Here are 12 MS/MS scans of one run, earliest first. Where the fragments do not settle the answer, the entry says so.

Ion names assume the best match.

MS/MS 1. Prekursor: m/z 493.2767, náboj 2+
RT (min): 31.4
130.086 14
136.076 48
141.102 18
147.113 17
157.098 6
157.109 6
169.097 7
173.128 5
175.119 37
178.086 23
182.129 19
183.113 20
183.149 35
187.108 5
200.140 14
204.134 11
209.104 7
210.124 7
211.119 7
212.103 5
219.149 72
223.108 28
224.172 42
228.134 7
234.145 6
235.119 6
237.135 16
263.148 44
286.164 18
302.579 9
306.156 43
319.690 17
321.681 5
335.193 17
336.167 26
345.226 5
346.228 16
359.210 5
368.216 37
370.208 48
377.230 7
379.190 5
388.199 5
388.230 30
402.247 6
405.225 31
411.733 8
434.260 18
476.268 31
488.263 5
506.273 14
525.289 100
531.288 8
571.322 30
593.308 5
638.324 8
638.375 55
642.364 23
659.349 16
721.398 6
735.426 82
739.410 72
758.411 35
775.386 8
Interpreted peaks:
m/z 147.113: y(1) +K
m/z 234.145: y(2) +S
m/z 335.193: y(3) +T
m/z 434.260: y(4) +V
m/z 571.322: y(5) +H
m/z 286.164: y(5)^2
m/z 642.364: y(6) +A
m/z 321.681: y(6)^2
m/z 739.410: y(7) +P
m/z 370.208: y(7)^2
m/z 130.086: y(1)-NH3
m/z 721.398: y(7)-H2O
m/z 219.149: a(2)
m/z 306.156: PAH internal
m/z 405.225: PAHV internal
m/z 506.273: PAHVT internal
m/z 593.308: PAHVTS internal
Assignment: VFPAHVTSK
Assignment confidence: 0.98
Modified residues: none
Source protein: Vesicle-fusing ATPase (KK1_020505, A0A151UAB9)

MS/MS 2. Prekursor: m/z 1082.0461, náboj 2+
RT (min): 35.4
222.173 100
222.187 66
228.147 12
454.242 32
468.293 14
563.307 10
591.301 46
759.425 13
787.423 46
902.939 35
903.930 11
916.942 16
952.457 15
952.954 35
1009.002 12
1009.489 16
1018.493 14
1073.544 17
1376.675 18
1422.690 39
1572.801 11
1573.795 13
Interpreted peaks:
m/z 468.293: y(4)
m/z 1376.675: y(12)
m/z 1572.801: y(14) +PV
m/z 228.147: b(2) +RA
m/z 454.242: b(4) +PE
m/z 591.301: b(5) +H
m/z 787.423: b(7) +PV
m/z 1422.690: b(13)
m/z 916.942: b(16)^2 +SWH
m/z 952.457: b(17)^2 +A
m/z 1009.002: b(18)^2 +L
m/z 563.307: a(5)
m/z 759.425: a(7)
m/z 1073.544: p-NH3^2
m/z 1573.795: y(14) iso1
Assignment: RAPEHPVPTGHQDSWHALK
Assignment confidence: 0.99
Modified residues: none
Source protein: Gibberellin receptor GID1L2 (KK1_020579, A0A151UAN3)

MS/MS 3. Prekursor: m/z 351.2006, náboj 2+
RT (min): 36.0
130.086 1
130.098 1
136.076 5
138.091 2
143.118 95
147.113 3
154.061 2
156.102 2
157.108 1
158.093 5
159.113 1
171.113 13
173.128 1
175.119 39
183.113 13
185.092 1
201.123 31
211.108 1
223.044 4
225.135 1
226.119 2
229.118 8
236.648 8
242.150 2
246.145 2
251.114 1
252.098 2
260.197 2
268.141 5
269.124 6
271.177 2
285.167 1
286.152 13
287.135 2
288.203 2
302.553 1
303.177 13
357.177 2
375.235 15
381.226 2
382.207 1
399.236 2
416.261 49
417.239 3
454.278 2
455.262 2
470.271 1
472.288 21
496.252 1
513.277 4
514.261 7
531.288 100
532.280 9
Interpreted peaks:
m/z 175.119: y(1) +R
m/z 288.203: y(2) +L
m/z 416.261: y(4) +AG
m/z 531.288: y(5) +D
m/z 171.113: b(2) +VA
m/z 357.177: b(4) +DA
m/z 157.108: y(1)-H2O
m/z 158.093: y(1)-NH3
m/z 271.177: y(2)-NH3
m/z 399.236: y(4)-NH3
m/z 513.277: y(5)-H2O
m/z 514.261: y(5)-NH3
m/z 143.118: a(2)
m/z 242.150: AGL internal
Assignment: VADAGLR
Assignment confidence: 0.70
Not ruled out: none of these (0.30)

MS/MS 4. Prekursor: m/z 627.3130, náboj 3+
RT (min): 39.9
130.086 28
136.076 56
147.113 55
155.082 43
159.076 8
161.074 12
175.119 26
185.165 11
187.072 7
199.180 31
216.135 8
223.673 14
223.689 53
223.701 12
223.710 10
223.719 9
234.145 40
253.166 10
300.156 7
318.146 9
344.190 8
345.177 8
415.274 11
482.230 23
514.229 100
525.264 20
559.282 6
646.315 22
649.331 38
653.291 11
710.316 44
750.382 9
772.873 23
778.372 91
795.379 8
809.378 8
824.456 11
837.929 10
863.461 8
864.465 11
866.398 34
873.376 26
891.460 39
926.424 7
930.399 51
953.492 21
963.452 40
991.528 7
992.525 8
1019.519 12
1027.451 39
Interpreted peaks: no assignments
Assignment: not identified

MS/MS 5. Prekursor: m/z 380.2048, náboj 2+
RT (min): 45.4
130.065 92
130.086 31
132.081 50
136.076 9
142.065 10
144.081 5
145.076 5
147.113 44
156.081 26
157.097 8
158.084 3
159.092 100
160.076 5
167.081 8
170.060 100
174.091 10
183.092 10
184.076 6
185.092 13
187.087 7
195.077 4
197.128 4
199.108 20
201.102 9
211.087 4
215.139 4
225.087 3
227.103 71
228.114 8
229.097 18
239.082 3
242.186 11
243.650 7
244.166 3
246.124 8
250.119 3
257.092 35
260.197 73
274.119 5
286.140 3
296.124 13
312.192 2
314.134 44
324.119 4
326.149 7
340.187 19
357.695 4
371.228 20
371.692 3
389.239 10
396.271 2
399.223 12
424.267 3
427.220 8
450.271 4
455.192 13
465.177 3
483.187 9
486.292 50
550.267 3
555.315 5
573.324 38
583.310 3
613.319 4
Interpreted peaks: no assignments
Assignment: none found

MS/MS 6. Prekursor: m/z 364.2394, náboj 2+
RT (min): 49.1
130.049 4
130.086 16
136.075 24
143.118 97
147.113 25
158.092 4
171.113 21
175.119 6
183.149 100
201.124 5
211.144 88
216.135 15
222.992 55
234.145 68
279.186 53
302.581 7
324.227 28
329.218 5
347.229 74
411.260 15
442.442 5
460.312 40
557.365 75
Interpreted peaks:
m/z 147.113: y(1) +K
m/z 234.145: y(2) +S
m/z 347.229: y(3) +I
m/z 460.312: y(4) +L
m/z 557.365: y(5) +P
m/z 279.186: y(5)^2
m/z 171.113: b(2) +AV
m/z 130.086: y(1)-NH3
m/z 216.135: y(2)-H2O
m/z 329.218: y(3)-H2O
m/z 143.118: a(2)
m/z 183.149: PL-CO internal
m/z 201.124: IS internal
m/z 211.144: PL internal
m/z 324.227: PLI internal
m/z 411.260: PLIS internal
Assignment: AVPLISK
Assignment confidence: 0.45
Not ruled out: AVPLLSK (0.45)

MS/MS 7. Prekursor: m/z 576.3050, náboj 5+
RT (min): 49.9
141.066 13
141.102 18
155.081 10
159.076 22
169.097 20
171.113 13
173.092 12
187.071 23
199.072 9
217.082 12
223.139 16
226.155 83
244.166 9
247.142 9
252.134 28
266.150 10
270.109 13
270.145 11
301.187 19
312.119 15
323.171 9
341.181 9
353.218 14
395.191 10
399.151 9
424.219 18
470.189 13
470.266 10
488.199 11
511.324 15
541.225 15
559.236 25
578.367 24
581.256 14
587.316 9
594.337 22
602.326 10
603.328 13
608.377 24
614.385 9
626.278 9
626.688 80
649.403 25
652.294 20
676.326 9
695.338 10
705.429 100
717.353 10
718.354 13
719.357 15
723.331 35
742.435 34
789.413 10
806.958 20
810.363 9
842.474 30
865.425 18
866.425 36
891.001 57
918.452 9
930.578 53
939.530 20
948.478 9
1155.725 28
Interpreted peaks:
m/z 244.166: y(2) +PK
m/z 301.187: y(3) +G
m/z 511.324: y(5) +PI
m/z 608.377: y(6) +P
m/z 705.429: y(7) +P
m/z 353.218: y(7)^2
m/z 930.578: y(9) +PK
m/z 1155.725: y(11) +PK
m/z 578.367: y(11)^2
m/z 649.403: y(13)^2 +AA
m/z 742.435: y(15)^2 +GE
m/z 806.958: y(16)^2 +E
m/z 842.474: y(17)^2 +A
m/z 891.001: y(18)^2 +P
m/z 594.337: y(18)^3
m/z 939.530: y(19)^2 +P
m/z 626.688: y(19)^3
m/z 159.076: b(2) +AS
m/z 488.199: b(5) +EEA
m/z 559.236: b(6) +A
m/z 226.155: y(2)-H2O
m/z 141.066: b(2)-H2O
m/z 270.109: b(3)-H2O
m/z 399.151: b(4)-H2O
m/z 470.189: b(5)-H2O
m/z 541.225: b(6)-H2O
m/z 810.363: b(9)-H2O
m/z 141.102: AP-CO internal
m/z 155.081: GP internal
m/z 169.097: AP internal
m/z 171.113: IG internal
m/z 173.092: AT internal
m/z 187.071: EG internal
m/z 199.072: SE-H2O internal
m/z 217.082: SE internal
m/z 252.134: PAT-H2O internal
m/z 266.150: PPA internal
m/z 270.145: PAT internal
m/z 341.181: APAT internal
m/z 395.191: PPAE internal
m/z 581.256: PPAEGE internal
Assignment: ASEEAAPATATPPAEGEAAPKPKPPPIGPK
Assignment confidence: 0.99
Modified residues: none
Source protein: Uncharacterized protein (KK1_035728, A0A151RJW2)

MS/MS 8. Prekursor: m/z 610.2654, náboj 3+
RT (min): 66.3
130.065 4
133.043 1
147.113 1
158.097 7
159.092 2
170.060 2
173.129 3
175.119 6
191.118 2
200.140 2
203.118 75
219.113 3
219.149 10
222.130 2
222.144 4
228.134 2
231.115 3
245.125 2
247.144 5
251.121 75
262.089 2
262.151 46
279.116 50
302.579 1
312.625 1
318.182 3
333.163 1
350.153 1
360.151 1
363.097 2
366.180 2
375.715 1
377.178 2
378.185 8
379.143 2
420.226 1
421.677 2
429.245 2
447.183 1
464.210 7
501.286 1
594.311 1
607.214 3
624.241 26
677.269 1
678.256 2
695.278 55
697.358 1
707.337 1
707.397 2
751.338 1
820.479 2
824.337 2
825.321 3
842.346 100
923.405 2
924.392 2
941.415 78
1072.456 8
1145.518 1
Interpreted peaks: no assignments
Assignment: unassigned
Part of the spectrum fits: FMVFAC[Carbamidomethyl]SDSR [z=2] - y(1) 175.119, y(2) 262.151, b(2) 279.116, y(3) 377.178, b(3) 378.185, y(4) 464.210, y(5) 624.241, y(6) 695.278, y(7) 842.346, y(8) 941.415, y(9) 1072.456

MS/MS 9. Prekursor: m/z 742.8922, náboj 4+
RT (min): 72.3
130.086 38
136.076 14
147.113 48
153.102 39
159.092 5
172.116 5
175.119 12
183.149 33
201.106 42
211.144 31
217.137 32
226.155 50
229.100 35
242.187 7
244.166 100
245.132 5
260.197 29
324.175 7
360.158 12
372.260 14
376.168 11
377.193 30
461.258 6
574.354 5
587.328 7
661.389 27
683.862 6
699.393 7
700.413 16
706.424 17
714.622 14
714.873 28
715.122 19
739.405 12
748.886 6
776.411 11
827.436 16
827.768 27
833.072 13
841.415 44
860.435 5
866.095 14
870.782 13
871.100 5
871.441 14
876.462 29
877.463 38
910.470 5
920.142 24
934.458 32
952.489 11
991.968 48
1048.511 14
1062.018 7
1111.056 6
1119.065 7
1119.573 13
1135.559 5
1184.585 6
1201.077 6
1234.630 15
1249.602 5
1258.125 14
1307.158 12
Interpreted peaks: no assignments
Assignment: unknown

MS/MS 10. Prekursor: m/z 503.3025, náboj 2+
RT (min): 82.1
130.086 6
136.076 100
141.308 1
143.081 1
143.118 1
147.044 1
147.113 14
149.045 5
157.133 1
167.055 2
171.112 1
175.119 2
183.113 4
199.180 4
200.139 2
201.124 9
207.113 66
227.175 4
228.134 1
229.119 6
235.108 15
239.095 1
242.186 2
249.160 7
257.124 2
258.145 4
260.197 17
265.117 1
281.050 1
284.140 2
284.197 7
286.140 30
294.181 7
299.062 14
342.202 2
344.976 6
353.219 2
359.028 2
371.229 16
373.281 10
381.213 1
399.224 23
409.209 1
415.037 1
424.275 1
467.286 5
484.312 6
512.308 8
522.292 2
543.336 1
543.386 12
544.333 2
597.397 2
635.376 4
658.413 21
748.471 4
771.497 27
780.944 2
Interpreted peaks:
m/z 147.113: y(1) +K
m/z 260.197: y(2) +L
m/z 373.281: y(3) +I
m/z 543.386: y(5) +GL
m/z 658.413: y(6) +D
m/z 771.497: y(7) +L
m/z 235.108: b(2) +AY
m/z 130.086: y(1)-NH3
m/z 242.186: y(2)-H2O
m/z 207.113: a(2)
m/z 143.118: GL-CO internal
m/z 171.112: GL internal
m/z 199.180: LI-CO internal
m/z 201.124: LD-CO internal
m/z 227.175: LI internal
m/z 229.119: LD internal
m/z 284.197: GLI internal
m/z 286.140: LDG internal
m/z 399.224: LDGL internal
m/z 136.076: immonium Y
Assignment: AYLDGLILK
Assignment confidence: 0.90
Modified residues: none
Source protein: Alliin lyase (KK1_002584, A0A151SND2)

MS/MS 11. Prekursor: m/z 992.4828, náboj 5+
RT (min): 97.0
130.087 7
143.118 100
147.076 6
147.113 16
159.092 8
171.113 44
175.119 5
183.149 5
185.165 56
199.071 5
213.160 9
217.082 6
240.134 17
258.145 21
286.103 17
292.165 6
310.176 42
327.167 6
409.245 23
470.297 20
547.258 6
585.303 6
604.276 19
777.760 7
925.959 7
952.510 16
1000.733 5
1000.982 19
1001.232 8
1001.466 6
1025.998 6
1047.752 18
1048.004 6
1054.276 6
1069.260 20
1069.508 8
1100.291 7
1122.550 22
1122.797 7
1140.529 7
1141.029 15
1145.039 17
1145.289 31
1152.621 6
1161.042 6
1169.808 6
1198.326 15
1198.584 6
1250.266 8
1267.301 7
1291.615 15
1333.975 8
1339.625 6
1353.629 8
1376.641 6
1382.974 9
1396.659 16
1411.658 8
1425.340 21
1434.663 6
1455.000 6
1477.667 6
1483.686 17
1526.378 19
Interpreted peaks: no assignments
Assignment: not identified

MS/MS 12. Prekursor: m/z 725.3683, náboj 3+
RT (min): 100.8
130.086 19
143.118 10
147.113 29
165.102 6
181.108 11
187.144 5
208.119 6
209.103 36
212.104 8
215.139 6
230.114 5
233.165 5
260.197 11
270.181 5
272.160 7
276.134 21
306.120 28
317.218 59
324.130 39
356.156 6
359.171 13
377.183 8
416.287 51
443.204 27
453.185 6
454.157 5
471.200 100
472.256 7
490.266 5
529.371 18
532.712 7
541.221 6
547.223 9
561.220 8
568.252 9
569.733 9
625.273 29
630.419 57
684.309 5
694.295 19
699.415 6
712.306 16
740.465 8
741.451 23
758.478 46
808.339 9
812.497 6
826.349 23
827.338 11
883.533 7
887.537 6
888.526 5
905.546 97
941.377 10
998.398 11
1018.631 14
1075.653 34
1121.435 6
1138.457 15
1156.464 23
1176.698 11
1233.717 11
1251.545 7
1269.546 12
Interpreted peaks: no assignments
Assignment: none found

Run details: Sample origin: Cajanus cajan. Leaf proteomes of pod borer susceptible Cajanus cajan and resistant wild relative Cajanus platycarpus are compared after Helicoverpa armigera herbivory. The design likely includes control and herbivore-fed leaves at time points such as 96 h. Digestion of the proteins employed trypsin. Acquisition instrument: Q Exactive HF.